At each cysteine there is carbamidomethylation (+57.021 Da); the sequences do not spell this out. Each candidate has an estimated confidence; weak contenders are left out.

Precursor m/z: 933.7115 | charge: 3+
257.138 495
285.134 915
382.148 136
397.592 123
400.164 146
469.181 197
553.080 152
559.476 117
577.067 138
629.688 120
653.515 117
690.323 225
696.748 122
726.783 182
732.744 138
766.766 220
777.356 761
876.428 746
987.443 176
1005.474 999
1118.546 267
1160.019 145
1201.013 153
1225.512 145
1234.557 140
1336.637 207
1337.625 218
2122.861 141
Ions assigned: none
Sequence: unidentified
Measured neutral mass: 2798.113 Da

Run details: Sample: Xenopus tropicalis. Conditions of this sample: material: whole embryo lysate, soluble fraction; genotype: mink1 crispant; treatment: Cas9 with mink1 sgRNA injection; time: stage 12. Acquisition was done on LTQ Orbitrap Elite.